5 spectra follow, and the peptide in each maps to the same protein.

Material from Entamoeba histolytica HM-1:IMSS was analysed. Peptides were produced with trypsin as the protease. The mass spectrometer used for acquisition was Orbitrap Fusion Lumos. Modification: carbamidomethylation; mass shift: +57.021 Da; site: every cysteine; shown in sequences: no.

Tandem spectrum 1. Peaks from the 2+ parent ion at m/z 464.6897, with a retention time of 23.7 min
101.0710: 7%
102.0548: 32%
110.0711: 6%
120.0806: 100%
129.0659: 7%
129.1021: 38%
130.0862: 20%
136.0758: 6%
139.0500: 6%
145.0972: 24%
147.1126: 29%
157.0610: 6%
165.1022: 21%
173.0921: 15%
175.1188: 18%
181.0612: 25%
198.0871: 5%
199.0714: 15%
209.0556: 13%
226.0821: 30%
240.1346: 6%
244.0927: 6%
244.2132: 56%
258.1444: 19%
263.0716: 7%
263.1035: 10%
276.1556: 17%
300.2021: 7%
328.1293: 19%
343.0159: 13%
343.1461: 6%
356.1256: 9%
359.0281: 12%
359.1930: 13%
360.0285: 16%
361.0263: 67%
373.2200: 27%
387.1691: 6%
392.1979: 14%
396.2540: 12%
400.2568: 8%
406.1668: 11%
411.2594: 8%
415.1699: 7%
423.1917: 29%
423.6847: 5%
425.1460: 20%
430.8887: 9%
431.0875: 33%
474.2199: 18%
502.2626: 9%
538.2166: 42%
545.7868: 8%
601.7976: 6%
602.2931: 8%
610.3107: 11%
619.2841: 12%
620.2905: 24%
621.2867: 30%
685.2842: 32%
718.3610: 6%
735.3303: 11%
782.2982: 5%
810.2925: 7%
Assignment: ENFDM[+15.9949]EK (0.99)
Peaks accounted for:
  120.0806 immonium F
  538.2166 y4
  129.1021 y1-H2O
  685.2842 y5
  102.0548 a1
  621.2867 y5-CH4SO
  226.0821 b2-H2O
  147.1126 y1
  423.1917 y3
  130.0862 y1-NH3
  258.1444 y2-H2O
  474.2199 y4-CH4SO
  276.1556 y2
  359.1930 y3-CH4SO
  735.3303 y6-CH4SO
  406.1668 y3-NH3
  244.0927 b2
  343.1461 y5²⁺
  782.2982 y6-NH3

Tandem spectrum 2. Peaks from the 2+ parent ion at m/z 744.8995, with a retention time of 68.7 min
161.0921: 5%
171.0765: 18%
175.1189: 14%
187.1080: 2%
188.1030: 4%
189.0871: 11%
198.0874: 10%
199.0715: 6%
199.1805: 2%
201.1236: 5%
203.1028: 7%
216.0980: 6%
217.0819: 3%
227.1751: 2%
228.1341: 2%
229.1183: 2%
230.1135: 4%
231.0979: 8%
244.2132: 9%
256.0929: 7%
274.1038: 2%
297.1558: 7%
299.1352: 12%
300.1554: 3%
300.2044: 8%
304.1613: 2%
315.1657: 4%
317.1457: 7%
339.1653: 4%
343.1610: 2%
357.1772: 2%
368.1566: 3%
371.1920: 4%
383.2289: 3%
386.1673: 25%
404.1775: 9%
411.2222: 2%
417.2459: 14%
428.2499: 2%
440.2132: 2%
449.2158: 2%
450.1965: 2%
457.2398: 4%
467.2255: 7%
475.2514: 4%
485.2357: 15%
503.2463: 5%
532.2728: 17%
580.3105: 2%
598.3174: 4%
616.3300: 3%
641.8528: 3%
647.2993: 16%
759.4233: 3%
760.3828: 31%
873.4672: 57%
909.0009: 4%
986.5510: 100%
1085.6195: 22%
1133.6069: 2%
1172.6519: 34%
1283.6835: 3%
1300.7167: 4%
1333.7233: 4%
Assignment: STQSVIIIDDLER (0.99)
Peaks accounted for:
  986.5510 y8
  873.4672 y7
  1172.6519 y10
  760.3828 y6
  386.1673 b4-H2O
  1085.6195 y9
  171.0765 b2-H2O
  532.2728 y4
  647.2993 y5
  485.2357 b5-H2O
  175.1189 y1
  417.2459 y3
  299.1352 b3-H2O
  189.0871 b2
  198.0874 internal-QS-H2O
  404.1775 b4
  317.1457 b3
  297.1558 internal-QSV-H2O
  216.0980 internal-QS
  201.1236 internal-ID-CO
  161.0921 a2
  503.2463 b5
  230.1135 internal-TQ
  1300.7167 y11
  188.1030 internal-QS-CO
  315.1657 internal-QSV
  598.3174 b6-H2O
  475.2514 a5
  641.8528 y11-H2O²⁺
  616.3300 b6
  1283.6835 y11-NH3
  229.1183 internal-ID
  187.1080 internal-SV
  304.1613 y2
  199.1805 internal-II-CO
  428.2499 internal-QSVI
  227.1751 internal-II

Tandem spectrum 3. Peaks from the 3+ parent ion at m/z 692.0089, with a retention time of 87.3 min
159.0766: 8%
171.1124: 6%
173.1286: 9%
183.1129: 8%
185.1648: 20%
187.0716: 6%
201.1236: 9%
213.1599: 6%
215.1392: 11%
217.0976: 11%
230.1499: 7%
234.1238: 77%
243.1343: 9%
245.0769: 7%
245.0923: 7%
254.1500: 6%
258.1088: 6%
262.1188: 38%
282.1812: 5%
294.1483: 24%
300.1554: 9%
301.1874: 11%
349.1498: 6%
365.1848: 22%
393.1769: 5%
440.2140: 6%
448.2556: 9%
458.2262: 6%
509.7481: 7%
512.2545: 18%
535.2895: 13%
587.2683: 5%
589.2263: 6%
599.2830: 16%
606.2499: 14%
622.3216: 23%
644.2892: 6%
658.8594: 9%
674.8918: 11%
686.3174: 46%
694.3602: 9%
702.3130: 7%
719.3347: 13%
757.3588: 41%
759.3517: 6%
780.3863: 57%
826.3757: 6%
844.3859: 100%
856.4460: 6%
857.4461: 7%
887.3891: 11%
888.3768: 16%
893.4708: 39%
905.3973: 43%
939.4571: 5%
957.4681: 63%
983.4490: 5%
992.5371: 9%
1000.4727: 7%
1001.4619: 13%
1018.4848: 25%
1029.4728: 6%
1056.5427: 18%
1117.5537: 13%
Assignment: NFSGAELEGLVISASSFAM[+15.9949]K (0.99)
Peaks accounted for:
  844.3859 y8
  234.1238 a2
  957.4681 y9
  780.3863 y8-CH4SO
  686.3174 y6
  905.3973 b9
  757.3588 y7
  893.4708 y9-CH4SO
  262.1188 b2
  1018.4848 b10
  294.1483 y2
  622.3216 y6-CH4SO
  365.1848 y3
  185.1648 internal-LV-CO
  512.2545 y4
  1056.5427 y10
  888.3768 b9-NH3
  599.2830 y5
  606.2499 b6
  1117.5537 b11
  535.2895 y5-CH4SO
  719.3347 b7
  1001.4619 b10-NH3
  887.3891 b9-H2O
  301.1874 y3-CH4SO
  215.1392 internal-EL-CO
  448.2556 y4-CH4SO
  201.1236 internal-IS
  992.5371 y10-CH4SO
  173.1286 internal-IS-CO
  243.1343 internal-EL
  300.1554 internal-LEG
  159.0766 internal-SA
  183.1129 internal-IS-H2O
  1000.4727 b10-H2O
  702.3130 b7-NH3
  230.1499 y2-CH4SO
  245.0923 b2-NH3
  187.0716 internal-EG
  349.1498 b3
  213.1599 internal-LV
  589.2263 b6-NH3
  826.3757 y8-H2O
  171.1124 internal-GL
  258.1088 internal-GAE
  939.4571 y9-H2O
  393.1769 internal-ASSF

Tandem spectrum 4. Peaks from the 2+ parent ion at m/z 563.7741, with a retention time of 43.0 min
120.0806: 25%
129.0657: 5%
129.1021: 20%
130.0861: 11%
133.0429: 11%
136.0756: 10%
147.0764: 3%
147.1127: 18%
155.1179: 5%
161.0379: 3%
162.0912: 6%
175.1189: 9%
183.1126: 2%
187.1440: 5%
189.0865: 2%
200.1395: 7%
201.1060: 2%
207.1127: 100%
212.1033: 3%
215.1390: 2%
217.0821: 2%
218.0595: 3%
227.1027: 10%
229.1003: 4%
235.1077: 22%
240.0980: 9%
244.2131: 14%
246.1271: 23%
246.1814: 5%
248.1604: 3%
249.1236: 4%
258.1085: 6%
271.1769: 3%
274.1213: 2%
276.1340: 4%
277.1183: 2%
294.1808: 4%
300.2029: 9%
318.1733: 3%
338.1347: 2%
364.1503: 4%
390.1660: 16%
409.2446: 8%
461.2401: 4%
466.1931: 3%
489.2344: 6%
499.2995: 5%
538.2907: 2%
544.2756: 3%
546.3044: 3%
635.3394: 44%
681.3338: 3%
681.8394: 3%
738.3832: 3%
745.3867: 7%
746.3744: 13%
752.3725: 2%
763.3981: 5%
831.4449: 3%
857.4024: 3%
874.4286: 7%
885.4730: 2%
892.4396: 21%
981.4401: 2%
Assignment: SFEQPEYVK (0.99)
Peaks accounted for:
  207.1127 a2
  635.3394 y5
  120.0806 immonium F
  235.1077 b2
  892.4396 y7
  129.1021 y1-H2O
  147.1127 y1
  390.1660 internal-PEY
  746.3744 y6-NH3
  130.0861 y1-NH3
  227.1027 internal-PE
  136.0756 immonium Y
  240.0980 internal-EQ-H2O
  409.2446 y3
  745.3867 y6-H2O
  874.4286 y7-H2O
  489.2344 internal-PEYV
  258.1085 internal-EQ
  246.1814 y2
  763.3981 y6
  364.1503 b3
  249.1236 internal-FE-CO
  318.1733 y5²⁺
  277.1183 internal-FE
  538.2907 y4

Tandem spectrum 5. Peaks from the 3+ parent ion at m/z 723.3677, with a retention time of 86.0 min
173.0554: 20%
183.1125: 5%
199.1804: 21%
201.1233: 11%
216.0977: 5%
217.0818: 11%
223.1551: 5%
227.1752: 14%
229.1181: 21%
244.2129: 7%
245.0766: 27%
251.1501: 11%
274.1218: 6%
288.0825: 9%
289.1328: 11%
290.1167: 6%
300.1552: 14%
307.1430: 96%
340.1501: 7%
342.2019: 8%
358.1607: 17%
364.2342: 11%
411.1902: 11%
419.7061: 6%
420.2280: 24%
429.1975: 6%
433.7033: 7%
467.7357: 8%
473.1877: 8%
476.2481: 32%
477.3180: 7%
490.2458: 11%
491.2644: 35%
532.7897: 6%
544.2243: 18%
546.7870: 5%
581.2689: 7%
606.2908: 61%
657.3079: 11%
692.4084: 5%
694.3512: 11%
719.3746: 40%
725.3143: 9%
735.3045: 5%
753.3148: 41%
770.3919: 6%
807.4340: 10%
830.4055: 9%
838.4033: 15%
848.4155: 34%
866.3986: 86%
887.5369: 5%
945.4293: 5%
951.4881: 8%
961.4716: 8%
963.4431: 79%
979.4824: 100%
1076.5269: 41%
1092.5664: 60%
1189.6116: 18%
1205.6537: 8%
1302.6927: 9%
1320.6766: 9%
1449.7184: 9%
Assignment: GDDSQLHIIILDELDAICK (0.99)
Peaks accounted for:
  979.4824 b9
  307.1430 y2
  866.3986 b8
  963.4431 y8
  606.2908 y5
  1092.5664 b10
  1076.5269 y9
  753.3148 b7
  719.3746 y6
  491.2644 y4
  848.4155 y7
  245.0766 internal-DE
  420.2280 y3
  199.1804 internal-II-CO
  229.1181 internal-LD
  173.0554 b2
  1189.6116 y10
  358.1607 internal-LDE
  838.4033 a8
  300.1552 internal-LDA
  227.1752 internal-II
  289.1328 y2-H2O
  490.2458 b9²⁺
  201.1233 internal-LD-CO
  251.1501 internal-LH
  217.0818 internal-DE-CO
  364.2342 internal-LHI
  1449.7184 b13
  288.0825 b3
  1302.6927 y11
  1320.6766 b12
  830.4055 y7-H2O
  473.1877 internal-DELD
  951.4881 a9
  342.2019 internal-ILD
  961.4716 b9-H2O
  1205.6537 b11
  433.7033 b8²⁺
  340.1501 internal-LDE-H2O
  477.3180 internal-LHII
  429.1975 internal-ELDA
  290.1167 y2-NH3
  274.1218 internal-IC
  216.0977 internal-SQ
  223.1551 internal-LH-CO
  546.7870 b10²⁺
  945.4293 y8-H2O
  735.3045 b7-H2O

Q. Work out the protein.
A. Vesicle-fusing ATPase (EHI_004640, C4LYS4).

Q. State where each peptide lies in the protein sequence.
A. SFEQPEYVK (32-40), GDDSQLHIIILDELDAICK (306-324), NFSGAELEGLVISASSFAMK (424-443), ENFDMEK (444-450), STQSVIIIDDLER (579-591).

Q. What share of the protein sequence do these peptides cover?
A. Residue count: 68 covered of 736 total (9%).